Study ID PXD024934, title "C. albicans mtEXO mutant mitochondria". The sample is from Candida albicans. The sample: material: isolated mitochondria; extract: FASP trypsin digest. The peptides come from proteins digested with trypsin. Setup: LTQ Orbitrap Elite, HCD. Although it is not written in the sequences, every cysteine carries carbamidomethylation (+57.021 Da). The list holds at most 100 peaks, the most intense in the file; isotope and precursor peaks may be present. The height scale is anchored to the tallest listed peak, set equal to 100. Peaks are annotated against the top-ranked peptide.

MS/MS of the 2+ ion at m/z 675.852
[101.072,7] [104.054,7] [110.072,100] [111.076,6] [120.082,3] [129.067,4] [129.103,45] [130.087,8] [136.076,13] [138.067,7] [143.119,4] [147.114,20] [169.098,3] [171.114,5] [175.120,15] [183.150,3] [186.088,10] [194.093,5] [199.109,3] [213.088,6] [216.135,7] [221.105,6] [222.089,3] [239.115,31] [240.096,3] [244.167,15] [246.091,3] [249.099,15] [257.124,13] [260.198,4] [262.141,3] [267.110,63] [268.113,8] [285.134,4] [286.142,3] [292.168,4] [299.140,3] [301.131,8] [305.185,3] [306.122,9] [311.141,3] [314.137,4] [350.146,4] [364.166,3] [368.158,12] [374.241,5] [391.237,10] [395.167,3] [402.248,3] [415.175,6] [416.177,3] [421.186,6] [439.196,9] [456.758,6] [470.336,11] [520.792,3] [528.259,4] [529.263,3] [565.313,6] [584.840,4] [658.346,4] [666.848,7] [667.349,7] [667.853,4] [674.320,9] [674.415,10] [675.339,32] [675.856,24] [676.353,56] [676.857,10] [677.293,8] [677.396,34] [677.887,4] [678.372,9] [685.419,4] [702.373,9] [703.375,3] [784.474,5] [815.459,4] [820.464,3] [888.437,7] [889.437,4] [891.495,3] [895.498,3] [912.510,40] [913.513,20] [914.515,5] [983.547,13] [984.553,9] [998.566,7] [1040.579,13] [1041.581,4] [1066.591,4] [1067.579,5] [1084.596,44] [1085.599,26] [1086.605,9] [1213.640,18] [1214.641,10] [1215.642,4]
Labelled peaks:
175.12	y1
402.25	y3
565.31	y4
702.37	y5
815.46	y6
912.51	y7
456.76	y7²⁺
983.55	y8
1084.60	y9
1213.64	y10
267.11	b2
368.16	b3
439.20	b4
1066.59	y9-H2O
1067.58	y9-NH3
249.10	b2-H2O
350.15	b3-H2O
421.19	b4-H2O
239.12	a2
666.85	p-H2O²⁺
675.86	p²⁺
169.10	AP internal
301.13	HY internal
415.18	HYN internal
528.26	IHYN internal
110.07	imm(H)
136.08	imm(Y)
111.08	imm(H) 13C
268.11	b2 13C
416.18	HYN internal 13C
667.35	p-H2O²⁺ 13C
667.85	p-H2O²⁺ 13C2
703.38	y5 13C
913.51	y7 13C
914.52	y7 13C2
984.55	y8 13C
1085.60	y9 13C
1086.61	y9 13C2
1214.64	y10 13C
1215.64	y10 13C2
Putative peptide: HETAPIHYNLR (99%)
Formula: C60H91N19O17 | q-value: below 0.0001